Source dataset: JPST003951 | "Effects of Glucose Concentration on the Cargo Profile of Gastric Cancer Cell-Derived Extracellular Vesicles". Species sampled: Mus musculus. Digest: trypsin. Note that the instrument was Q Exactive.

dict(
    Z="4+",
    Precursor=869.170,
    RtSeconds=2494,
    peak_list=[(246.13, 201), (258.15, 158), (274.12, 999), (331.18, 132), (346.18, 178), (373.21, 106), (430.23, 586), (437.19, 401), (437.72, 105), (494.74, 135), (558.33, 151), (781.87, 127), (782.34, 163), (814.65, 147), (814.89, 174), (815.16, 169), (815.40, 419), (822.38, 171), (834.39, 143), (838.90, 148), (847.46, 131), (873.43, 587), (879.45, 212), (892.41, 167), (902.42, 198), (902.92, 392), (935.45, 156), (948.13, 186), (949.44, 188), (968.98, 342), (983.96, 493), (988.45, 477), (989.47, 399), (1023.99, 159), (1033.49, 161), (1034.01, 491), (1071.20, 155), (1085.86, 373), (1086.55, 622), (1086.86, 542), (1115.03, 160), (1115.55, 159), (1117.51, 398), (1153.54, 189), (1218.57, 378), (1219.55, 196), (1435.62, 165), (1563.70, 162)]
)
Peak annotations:
373.21: y3 +PEK
430.23: y4 +G
558.33: y5 +K
873.43: y8 +GEE
988.45: y9 +D
494.74: y9^2
1117.51: y10 +E
1218.57: y11 +T
902.42: y18^2
1085.86: y32^3
814.65: y32^4
1153.54: b12
258.15: y2-18
902.92: y18^2 M+1
Possible sequences:
  M[Oxidation]APSETHGAAAIFKLEGALGADTTEDGEEKGPEK	90%
Molecular formula: C147H233N39O56S | Intensity explained: 33% | Cleavages seen: 10 of 33 | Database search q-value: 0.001 | Taxon: Mus musculus | Order not fixed by the main ion series: M1-A2, P3-I12, F13-E16, G17-T23, G27-E29, P32-K34